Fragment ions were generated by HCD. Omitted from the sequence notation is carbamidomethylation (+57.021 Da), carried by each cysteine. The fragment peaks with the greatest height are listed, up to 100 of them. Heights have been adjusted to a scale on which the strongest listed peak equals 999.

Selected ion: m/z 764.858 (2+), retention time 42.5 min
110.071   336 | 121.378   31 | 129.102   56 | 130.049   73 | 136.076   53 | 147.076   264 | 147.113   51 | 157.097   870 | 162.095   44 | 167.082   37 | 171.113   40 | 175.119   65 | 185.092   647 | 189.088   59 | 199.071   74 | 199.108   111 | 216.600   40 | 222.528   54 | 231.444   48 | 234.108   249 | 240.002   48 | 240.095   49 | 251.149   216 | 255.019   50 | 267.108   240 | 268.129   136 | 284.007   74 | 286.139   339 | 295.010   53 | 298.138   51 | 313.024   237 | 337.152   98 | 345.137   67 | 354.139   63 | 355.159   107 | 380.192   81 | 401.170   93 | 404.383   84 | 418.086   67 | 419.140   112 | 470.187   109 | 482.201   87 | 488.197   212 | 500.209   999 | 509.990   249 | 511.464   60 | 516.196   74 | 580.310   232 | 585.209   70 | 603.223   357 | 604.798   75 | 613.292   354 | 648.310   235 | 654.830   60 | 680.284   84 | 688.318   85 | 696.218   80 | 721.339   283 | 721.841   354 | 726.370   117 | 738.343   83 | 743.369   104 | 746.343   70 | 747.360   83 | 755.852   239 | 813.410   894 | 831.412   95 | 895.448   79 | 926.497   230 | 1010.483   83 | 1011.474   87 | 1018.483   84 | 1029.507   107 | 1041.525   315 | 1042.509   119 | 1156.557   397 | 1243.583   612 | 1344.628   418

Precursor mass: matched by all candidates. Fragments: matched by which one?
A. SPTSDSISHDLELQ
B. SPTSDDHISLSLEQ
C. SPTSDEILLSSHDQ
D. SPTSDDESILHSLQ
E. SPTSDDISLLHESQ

Answer: E, SPTSDDISLLHESQ.

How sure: 0.99
Assignments: 147.076 y_1; 234.108 y_2; 500.209 y_4; 613.292 y_5; 726.370 y_6; 813.410 y_7; 926.497 y_8; 1041.525 y_9; 1156.557 y_10; 1243.583 y_11; 1344.628 y_12; 721.339 y_13++; 185.092 b_2; 286.139 b_3; 488.197 b_5; 603.223 b_6; 1029.507 b_10; 648.310 b_12++; 130.049 y_1-NH3; 345.137 y_3-H2O; 482.201 y_4-H2O; 167.082 b_2-H2O; 268.129 b_3-H2O; 355.159 b_4-H2O; 470.187 b_5-H2O; 585.209 b_6-H2O; 157.097 a_2; 755.852 p-H2O++; 171.113 internal PT-CO; 189.088 internal TS; 199.108 internal PT; 251.149 internal LH; 267.108 internal HE; 354.139 internal HES; 380.192 internal LHE; 419.140 internal TSDD; 516.196 internal PTSDD; 110.071 imm. H; 721.841 y_13++ isotope